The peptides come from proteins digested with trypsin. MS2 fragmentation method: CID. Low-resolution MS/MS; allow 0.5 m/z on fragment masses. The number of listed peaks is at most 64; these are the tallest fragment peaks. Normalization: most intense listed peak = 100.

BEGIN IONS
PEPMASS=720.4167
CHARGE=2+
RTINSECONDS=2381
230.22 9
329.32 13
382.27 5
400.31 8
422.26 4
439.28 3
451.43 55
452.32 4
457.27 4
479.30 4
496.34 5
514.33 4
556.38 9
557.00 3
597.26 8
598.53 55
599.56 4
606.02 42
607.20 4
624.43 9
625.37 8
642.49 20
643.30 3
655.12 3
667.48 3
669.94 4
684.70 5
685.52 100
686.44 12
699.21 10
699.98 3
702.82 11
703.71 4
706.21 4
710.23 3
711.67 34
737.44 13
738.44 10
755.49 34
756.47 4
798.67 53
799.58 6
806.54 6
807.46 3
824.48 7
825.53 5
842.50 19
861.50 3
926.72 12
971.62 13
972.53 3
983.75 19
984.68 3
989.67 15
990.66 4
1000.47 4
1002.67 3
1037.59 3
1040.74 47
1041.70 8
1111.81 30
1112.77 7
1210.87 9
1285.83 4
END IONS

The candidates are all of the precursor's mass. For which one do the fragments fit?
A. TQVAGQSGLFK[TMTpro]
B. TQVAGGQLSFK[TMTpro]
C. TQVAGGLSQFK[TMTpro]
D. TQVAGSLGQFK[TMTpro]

TQVAGGQLSFK[TMTpro], option B.

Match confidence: 0.99
Explained peaks: 451.43 (y1) | 598.53 (y2) | 685.52 (y3) | 798.67 (y4) | 926.72 (y5) | 983.75 (y6) | 1040.74 (y7) | 1111.81 (y8) | 556.38 (y8^2) | 1210.87 (y9) | 606.02 (y9^2) | 669.94 (y10^2) | 230.22 (b2) | 329.32 (b3) | 400.31 (b4) | 457.27 (b5) | 514.33 (b6) | 642.49 (b7) | 755.49 (b8) | 842.50 (b9) | 989.67 (b10) | 667.48 (y3-18) | 382.27 (b4-18) | 439.28 (b5-18) | 496.34 (b6-18) | 624.43 (b7-18) | 737.44 (b8-18) | 824.48 (b9-18) | 971.62 (b10-18) | 711.67 (prec-18^2) | 452.32 (y1 isotope) | 599.56 (y2 isotope) | 643.30 (b7 isotope) | 686.44 (y3 isotope) | 756.47 (b8 isotope) | 799.58 (y4 isotope) | 984.68 (y6 isotope) | 990.66 (b10 isotope) | 1041.70 (y7 isotope) | 1112.77 (y8 isotope)